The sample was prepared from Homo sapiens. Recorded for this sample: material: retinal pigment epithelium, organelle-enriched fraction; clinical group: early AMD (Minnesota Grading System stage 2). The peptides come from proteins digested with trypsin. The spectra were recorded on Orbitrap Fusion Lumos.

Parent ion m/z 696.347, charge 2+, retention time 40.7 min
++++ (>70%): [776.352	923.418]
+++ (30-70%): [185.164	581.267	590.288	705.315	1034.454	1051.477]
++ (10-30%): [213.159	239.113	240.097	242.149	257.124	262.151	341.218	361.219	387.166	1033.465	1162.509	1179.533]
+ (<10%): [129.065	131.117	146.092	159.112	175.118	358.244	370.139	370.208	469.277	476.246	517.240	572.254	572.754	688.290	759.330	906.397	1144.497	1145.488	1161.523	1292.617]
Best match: VLQQFADNDVSR 99%
PTMs: none
Theoretical neutral mass: 1390.6841 Da
Bond coverage: 11 of 11
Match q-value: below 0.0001
From protein: Peroxisomal multifunctional enzyme type 2 (HSD17B4, P51659)
Observed mass: 1390.679 Da
Annotated peaks:
| m/z | ion |
|---|---|
| 175.118 | y1 |
| 262.151 | y2 |
| 361.219 | y3 |
| 476.246 | y4 |
| 590.288 | y5 |
| 705.315 | y6 |
| 776.352 | y7 |
| 923.418 | y8 |
| 1051.477 | y9 |
| 1179.533 | y10 |
| 1292.617 | y11 |
| 213.159 | b2 |
| 341.218 | b3 |
| 469.277 | b4 |
| 688.290 | y6-NH3 |
| 759.330 | y7-NH3 |
| 906.397 | y8-NH3 |
| 1033.465 | y9-H2O |
| 1034.454 | y9-NH3 |
| 517.240 | y9-H2O^2 |
| 1161.523 | y10-H2O |
| 1162.509 | y10-NH3 |
| 581.267 | y10-H2O^2 |
| 185.164 | a2 |
| 242.149 | int. LQ |
| 257.124 | int. QQ |
| 370.208 | int. LQQ |